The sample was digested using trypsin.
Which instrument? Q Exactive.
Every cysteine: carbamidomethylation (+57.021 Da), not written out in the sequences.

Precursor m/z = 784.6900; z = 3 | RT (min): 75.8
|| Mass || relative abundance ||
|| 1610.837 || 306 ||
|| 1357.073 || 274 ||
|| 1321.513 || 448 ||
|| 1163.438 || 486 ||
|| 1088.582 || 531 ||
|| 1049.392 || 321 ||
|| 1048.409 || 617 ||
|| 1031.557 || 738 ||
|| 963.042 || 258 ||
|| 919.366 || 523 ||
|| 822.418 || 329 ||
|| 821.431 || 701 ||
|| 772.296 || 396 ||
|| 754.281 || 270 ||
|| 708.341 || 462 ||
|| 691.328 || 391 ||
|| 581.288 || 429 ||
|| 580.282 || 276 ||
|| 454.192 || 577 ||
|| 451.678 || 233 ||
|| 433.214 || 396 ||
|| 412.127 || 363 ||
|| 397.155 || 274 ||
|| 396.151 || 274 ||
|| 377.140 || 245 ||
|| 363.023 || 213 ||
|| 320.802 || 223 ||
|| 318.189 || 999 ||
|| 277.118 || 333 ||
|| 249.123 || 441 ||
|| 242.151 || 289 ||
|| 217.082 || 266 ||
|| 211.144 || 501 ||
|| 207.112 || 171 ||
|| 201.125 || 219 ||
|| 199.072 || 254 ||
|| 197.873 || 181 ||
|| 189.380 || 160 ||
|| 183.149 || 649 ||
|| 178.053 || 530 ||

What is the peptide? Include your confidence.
{"GR[Label:13C(6)15N(4)]DDCGTFEDTGPLLQFDYK[Label:13C(6)15N(2)]": "99%"}

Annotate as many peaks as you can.
| m/z | ion |
|---|---|
| 318.189 | y2+ |
| 1031.557 | y8+ |
| 821.431 | y6+ |
| 183.149 | PL-CO internal |
| 1048.409 | b9+ |
| 454.192 | b4+ |
| 1088.582 | y9+ |
| 919.366 | b8+ |
| 211.144 | PL internal |
| 1163.438 | b10+ |
| 708.341 | y5+ |
| 1321.513 | b12+ |
| 249.123 | TF internal |
| 433.214 | y3+ |
| 772.296 | b7+ |
| 691.328 | y5-NH3+ |
| 277.118 | FE internal |
| 242.151 | LQ internal |
| 580.282 | y4+ |
| 754.281 | b7-H2O+ |
| 217.082 | DT internal |
| 199.072 | DT-H2O internal |
| 451.678 | b8-NH3++ |
| 207.112 | b2-NH3+ |